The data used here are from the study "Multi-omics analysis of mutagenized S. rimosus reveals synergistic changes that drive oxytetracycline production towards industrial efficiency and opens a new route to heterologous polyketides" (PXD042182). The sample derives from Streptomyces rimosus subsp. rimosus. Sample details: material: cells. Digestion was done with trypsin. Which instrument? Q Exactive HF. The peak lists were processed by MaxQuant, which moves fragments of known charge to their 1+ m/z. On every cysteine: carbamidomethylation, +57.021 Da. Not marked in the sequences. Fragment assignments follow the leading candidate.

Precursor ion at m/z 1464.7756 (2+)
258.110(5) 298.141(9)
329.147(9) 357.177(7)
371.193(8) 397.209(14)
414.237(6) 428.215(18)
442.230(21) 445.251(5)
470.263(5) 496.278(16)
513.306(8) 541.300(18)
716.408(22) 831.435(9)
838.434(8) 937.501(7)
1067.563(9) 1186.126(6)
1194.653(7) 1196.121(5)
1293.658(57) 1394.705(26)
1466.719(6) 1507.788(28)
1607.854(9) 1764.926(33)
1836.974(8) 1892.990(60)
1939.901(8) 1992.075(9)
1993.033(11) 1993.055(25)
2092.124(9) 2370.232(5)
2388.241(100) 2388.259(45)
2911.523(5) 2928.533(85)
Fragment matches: prec 2928.533 | y20 1892.990 | y13 1293.658 | y25 2388.259 | y18 1764.926 | y15 1507.788 | y14 1394.705 | y8 716.408 | b5 442.230 | b6 541.300 | internal-PEAVV 496.278 | internal-AVPE 397.209 | y11 1067.563 | internal-PEA 298.141 | y9 831.435 | b4 371.193 | a6 513.306 | b9 838.434 | b10 937.501 | internal-ADAV 357.177 | a5 414.237 | y25-17(2+) 1186.126 | y5 445.251 | y25-18 2370.232 | internal-ADA 258.110
Match: AIADAVPEAVVGAGTVLTPEHVDTAVAAGAR
Reliability: fairly confident, 90%
Elemental formula: C127H210N36O43
Calculated mass: 2927.5352 Da
Precursor error: +0.5 ppm
Bonds covered: 14 of 30
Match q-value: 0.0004
Order taken from the database: A1-D4, P7-A9, G12-A13, G14-V16, P19-E20, H21-V22, T24-V26, A27-R31